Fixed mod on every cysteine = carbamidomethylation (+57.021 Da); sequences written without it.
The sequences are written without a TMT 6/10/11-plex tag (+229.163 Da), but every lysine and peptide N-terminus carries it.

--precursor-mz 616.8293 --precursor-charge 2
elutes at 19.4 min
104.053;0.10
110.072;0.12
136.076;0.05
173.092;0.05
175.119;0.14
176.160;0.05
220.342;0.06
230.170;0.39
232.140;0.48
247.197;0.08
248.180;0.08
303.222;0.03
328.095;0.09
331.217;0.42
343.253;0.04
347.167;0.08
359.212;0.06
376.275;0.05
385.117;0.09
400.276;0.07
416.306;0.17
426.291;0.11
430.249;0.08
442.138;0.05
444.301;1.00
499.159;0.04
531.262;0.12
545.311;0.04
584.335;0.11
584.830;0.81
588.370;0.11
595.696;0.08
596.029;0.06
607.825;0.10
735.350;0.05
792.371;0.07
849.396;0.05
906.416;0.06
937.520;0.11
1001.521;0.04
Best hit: EAPM(+15.99)VIN(+0.98)GR (confidence 0.99)
Modified residues: oxidation on M4 and deamidation on N7; Molecular formula: C49[13C]4H90N13[15N]O17S; Calculated monoisotopic mass: 1231.6434 Da; Error: +0.6 ppm; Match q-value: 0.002; From protein: Pyruvate:ferredoxin oxidoreductase (nifJ, A0ABX6NC80); Taxon: Oceanidesulfovibrio marinus; Neutral mass: 1231.644 Da; Order taken from the database: P3-I6
Labelled peaks: 175.119 [y1], 232.140 [y2], 347.167 [y3], 359.212 [b1], 430.249 [b2], 1001.521 [b7], 937.520 [b7-CH4SO], 331.217 [a1], 584.830 [precursor-CH4SO^2], 607.825 [precursor-H2O^2], 104.053 [imm M], 230.170 [whole tag]

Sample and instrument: The sample under study is from Oceanidesulfovibrio marinus. Experimental condition: run type: fraction series; strain: CS1; material: cells. For digestion, trypsin was used. Fragmentation was carried out by HCD, with Q Exactive Plus as the instrument.